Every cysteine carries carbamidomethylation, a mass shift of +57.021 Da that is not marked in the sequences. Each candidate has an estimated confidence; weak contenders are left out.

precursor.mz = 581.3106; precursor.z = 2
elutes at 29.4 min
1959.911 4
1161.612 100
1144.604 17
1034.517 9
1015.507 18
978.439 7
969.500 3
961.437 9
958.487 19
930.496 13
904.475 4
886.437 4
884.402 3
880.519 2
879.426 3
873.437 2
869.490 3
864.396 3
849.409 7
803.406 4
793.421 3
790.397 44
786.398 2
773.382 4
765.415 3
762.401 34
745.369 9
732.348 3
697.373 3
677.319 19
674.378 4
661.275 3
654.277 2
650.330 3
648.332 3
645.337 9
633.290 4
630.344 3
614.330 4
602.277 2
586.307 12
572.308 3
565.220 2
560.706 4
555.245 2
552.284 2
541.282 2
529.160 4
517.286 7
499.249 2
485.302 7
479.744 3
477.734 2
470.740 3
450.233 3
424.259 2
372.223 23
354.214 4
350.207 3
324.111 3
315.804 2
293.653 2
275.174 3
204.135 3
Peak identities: 204.135 is y2, 275.174 is y3, 354.214 is y4-H2O, 372.223 is y4, 470.740 is b8-H2O²⁺, 479.744 is b8²⁺, 485.302 is y5, 499.249 is b9-H2O²⁺, 517.286 is b4, 572.308 is p-H2O²⁺, 645.337 is y6, 677.319 is b5, 762.401 is a6, 773.382 is b6-NH3, 790.397 is b6, 930.496 is a8, 958.487 is b8, 1015.507 is b9, 1161.612 is p
Sequences that fit:
* RNFVCLPAGK (0.99)
Modifications: only the fixed ones; Mass error: -5.0 ppm; Intensity explained: 63%; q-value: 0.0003; Order not shown by the fragments: R1-V4

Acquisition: Proteins were subjected to digestion with trypsin. The peptides were measured on timsTOF Pro.